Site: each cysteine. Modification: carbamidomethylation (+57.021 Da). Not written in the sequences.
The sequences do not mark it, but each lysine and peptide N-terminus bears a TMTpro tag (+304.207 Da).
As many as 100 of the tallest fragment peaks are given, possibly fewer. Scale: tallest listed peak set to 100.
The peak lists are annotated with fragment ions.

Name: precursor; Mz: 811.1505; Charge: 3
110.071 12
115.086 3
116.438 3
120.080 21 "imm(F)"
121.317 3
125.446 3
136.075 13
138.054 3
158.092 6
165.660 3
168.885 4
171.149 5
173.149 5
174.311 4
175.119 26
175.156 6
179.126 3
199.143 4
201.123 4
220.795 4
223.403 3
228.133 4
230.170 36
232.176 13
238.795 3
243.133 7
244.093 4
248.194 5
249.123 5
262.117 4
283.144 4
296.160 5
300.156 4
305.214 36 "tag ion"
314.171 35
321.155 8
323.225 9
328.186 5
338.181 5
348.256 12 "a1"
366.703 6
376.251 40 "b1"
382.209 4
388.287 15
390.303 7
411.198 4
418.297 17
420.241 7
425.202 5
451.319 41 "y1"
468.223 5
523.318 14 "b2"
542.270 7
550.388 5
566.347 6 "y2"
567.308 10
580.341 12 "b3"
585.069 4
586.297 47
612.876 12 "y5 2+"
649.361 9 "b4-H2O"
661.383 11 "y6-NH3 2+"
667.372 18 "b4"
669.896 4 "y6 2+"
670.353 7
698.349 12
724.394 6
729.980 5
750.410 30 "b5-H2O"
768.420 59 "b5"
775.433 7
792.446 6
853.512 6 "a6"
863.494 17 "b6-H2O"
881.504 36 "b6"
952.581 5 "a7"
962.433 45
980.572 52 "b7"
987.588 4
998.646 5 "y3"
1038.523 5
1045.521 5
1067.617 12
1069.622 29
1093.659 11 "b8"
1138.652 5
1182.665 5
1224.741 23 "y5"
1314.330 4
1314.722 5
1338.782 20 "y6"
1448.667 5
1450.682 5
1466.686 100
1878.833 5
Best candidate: AFGSTIVINPEKDK
Estimated probability: 0.99
Competing matches: none
Precursor mass error: -0.3 ppm | Share of listed intensity explained: 42% | Protein: Cullin-4B (Cul4b, A2A432) | Protein's organism: Mus musculus | Neutral mass: 2430.430 Da | Residues whose order the peaks leave open: P10-E11

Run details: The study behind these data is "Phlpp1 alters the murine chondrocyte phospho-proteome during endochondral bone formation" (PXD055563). The sample comes from Mus musculus. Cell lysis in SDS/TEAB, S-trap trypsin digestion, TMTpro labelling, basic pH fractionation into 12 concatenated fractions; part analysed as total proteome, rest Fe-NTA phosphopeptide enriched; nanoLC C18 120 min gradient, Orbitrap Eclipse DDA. Experimental condition: material: chondrocytes; extract: total protein (unenriched); fraction: 03. Proteins were subjected to digestion with trypsin.